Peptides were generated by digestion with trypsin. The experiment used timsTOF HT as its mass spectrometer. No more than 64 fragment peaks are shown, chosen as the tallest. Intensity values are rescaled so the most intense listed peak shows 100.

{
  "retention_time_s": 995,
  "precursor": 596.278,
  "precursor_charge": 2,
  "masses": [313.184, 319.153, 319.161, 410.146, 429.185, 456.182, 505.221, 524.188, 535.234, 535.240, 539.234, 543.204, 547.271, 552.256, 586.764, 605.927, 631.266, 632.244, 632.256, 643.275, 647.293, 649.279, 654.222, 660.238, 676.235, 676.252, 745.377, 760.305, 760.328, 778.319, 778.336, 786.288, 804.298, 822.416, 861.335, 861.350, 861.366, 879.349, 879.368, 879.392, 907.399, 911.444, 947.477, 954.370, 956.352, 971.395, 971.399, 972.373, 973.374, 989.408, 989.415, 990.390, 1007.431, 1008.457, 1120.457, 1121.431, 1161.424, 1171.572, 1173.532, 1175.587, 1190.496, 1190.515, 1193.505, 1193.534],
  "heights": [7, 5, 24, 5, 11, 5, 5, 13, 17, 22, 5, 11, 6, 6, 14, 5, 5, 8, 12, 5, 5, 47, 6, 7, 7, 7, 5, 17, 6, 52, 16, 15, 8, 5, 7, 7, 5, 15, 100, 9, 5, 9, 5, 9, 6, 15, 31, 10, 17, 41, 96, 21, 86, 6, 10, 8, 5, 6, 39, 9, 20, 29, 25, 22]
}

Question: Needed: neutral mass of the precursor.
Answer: A neutral mass of 1190.541 Da follows from (m/z − 1.00728) × 2.

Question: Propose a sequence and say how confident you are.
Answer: AIQTENSEN[Deamidated]GK
Confidence: 95%

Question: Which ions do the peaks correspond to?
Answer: 313.184 b3, 319.161 y3, 535.234 y5, 631.266 y6-H2O, 632.256 y6-NH3, 649.279 y6, 760.305 y7-H2O, 778.319 y7, 861.366 y8-H2O, 879.368 y8, 971.395 b9-NH3, 989.415 y9-H2O, 990.390 y9-NH3, 1007.431 y9